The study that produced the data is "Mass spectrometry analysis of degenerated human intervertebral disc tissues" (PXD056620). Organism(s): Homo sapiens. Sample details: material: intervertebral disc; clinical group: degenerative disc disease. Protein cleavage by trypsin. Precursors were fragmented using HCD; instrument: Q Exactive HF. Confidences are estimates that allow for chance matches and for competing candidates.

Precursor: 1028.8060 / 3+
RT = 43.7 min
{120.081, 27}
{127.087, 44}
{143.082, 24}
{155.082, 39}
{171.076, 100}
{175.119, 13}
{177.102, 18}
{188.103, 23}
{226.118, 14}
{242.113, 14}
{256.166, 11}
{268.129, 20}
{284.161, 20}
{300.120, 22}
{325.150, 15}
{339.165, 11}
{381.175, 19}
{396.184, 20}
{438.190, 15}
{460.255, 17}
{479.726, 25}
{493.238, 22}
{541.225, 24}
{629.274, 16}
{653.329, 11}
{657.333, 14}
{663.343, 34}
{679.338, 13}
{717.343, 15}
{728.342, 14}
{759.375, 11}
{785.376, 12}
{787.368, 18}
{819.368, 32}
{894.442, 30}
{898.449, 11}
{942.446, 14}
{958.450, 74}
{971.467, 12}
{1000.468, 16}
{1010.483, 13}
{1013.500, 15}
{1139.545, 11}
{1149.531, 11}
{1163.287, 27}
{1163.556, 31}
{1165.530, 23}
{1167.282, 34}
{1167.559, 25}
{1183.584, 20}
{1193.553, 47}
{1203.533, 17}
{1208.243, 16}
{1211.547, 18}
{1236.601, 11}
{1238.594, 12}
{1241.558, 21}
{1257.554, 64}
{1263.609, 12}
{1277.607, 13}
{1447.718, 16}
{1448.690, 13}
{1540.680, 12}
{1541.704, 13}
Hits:
1. GLP(ox)GPPGAP(ox)GPQGFQGPPGEP(ox)GEP(ox)GASGPMGP(ox)R - 0.25
2. GLP(ox)GPP(ox)GAPGPQGFQGPPGEP(ox)GEP(ox)GASGPMGP(ox)R - 0.10
Neutral mass: 3083.396 Da
Assignments (top candidate):
imm F 120.081
y1 175.119
internal-PGA 226.118
internal-GAP(ox) 242.113
a3 256.166
internal-P(ox)GP 268.129
b3 284.161
internal-GEP(ox) 300.120
internal-PGAP(ox) 339.165
y10++ 479.726
internal-P(ox)GEP(ox)GA 541.225
y13++ 629.274
b8 663.343
y7 717.343
y17++ 819.368
y10 958.450
y25++ 1211.547
y13 1257.554
b16 1447.718
y16 1540.680